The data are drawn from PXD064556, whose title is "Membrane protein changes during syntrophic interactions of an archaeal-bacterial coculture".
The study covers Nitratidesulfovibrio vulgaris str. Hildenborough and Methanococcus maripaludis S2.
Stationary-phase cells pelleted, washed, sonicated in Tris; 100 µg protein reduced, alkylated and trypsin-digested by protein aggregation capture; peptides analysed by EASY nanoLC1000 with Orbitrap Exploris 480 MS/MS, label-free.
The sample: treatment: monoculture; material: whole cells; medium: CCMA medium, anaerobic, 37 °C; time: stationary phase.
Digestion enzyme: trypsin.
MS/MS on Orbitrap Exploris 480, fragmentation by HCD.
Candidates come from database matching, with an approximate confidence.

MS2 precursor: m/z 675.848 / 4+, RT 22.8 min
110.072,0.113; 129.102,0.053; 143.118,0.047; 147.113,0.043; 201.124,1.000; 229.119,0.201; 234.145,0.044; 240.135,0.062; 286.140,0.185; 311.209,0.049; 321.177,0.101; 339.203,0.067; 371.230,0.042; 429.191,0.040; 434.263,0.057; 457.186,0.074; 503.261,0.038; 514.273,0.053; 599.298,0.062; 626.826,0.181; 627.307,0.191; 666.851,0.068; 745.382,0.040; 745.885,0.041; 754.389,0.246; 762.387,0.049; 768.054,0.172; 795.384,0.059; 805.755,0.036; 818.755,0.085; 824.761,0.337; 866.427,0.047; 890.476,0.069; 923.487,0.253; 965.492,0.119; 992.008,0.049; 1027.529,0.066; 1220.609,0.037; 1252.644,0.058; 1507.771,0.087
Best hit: DIGITSMHPAAVPGTPQHGHYVISSK, almost certain, 99%
Modified residues: none
Chemical formula: C119H186N34O36S
Matched intensity: 81%
Bonds covered: 13 of 25
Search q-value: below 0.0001
Organism: Methanococcus maripaludis
Identified fragments: imm H at 110.072, y1-H2O at 129.102, y1 at 147.113, a2 at 201.124, b2 at 229.119, y2 at 234.145, int PAA at 240.135, b3 at 286.140, y3 at 321.177, int PAAV at 339.203, y4 at 434.263, int TSMH at 457.186, y14^3+ at 503.261, y9^2+ at 514.273, y11^2+ at 626.826, y14-H2O^2+ at 745.382, y14-H2O^2+ isotope at 745.885, y14^2+ at 754.389, y22^3+ at 768.054, y23^3+ at 805.755, y24^3+ at 824.761, y8 at 890.476, y18^2+ at 923.487, y19^2+ at 992.008, y9 at 1027.529, y11 at 1252.644, y14 at 1507.771